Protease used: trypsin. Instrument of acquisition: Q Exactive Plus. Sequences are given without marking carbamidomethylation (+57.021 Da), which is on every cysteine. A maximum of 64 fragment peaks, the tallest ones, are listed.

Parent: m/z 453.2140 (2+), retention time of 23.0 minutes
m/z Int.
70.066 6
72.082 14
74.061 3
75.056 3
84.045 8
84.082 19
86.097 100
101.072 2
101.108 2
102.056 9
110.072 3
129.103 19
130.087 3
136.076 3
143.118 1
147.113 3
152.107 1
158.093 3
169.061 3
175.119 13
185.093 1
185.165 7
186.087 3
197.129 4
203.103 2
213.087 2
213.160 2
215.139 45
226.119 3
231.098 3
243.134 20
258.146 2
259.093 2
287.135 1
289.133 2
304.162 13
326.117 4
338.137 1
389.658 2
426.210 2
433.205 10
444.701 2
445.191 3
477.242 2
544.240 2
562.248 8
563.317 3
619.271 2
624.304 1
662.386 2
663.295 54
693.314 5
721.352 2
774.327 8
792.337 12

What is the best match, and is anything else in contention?
LETEEER (confident)

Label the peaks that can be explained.
  74.061 immonium T
  84.045 immonium E-H2O
  86.097 immonium L/I
  102.056 immonium E
  158.093 y1-NH3
  175.119 y1
  203.103 internal ET-CO
  213.087 internal ET-H2O
  215.139 a2
  231.098 internal ET
  243.134 b2
  259.093 internal EE
  287.135 y2-NH3
  304.162 y2
  433.205 y3
  444.701 parent-NH3++
  544.240 y4-H2O
  562.248 y4
  663.295 y5
  774.327 y6-H2O
  792.337 y6

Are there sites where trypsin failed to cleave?
No.